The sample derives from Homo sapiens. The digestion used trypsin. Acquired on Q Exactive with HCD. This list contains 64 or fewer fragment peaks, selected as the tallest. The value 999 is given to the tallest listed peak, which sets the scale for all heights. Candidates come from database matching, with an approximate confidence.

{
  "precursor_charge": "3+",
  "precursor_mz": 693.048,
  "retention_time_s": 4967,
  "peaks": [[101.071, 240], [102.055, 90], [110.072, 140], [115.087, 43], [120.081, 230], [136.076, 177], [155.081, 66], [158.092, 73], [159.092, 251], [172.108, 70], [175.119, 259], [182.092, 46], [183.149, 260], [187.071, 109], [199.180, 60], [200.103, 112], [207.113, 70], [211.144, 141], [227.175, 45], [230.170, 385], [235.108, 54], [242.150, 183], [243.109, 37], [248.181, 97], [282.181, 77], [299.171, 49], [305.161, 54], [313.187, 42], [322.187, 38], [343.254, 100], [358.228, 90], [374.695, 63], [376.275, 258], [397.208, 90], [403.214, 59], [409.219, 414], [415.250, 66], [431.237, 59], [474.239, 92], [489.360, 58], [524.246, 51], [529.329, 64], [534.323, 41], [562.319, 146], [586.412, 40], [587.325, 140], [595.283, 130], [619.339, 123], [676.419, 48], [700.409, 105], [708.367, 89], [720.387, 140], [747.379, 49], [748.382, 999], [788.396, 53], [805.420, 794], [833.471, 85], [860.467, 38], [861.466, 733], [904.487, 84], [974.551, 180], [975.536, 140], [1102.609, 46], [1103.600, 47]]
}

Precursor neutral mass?
First m/z − 1.00728, then × 3: 2076.122 Da.

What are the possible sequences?
(tmt)-QGFGELLQAVPLADSFR
Estimated confidence: 99%
Next best: nothing close

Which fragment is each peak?
101.071 [immonium Q], 102.055 [immonium E], 120.081 [immonium F], 158.092 [y1-NH3], 172.108 [internal-QA-CO], 175.119 [y1], 183.149 [internal-PL-CO], 187.071 [internal-GE], 199.180 [internal-LL-CO], 200.103 [internal-QA], 207.113 [internal-SF-CO], 211.144 [internal-PL], 227.175 [internal-LL], 230.170 [intact tag], 235.108 [internal-SF], 242.150 [internal-LQ], 282.181 [internal-PLA], 299.171 [internal-QAV], 305.161 [y2-NH3], 313.187 [internal-LQA], 322.187 [y2], 358.228 [b1], 397.208 [internal-PLAD], 403.214 [y7++], 409.219 [y3], 415.250 [b2], 524.246 [y4], 534.323 [a3], 562.319 [b3], 595.283 [y5], 619.339 [b4], 708.367 [y6], 720.387 [a5], 748.382 [b5], 788.396 [y7-NH3], 805.420 [y7], 833.471 [a6], 861.466 [b6], 904.487 [y8], 974.551 [b7], 1102.609 [b8]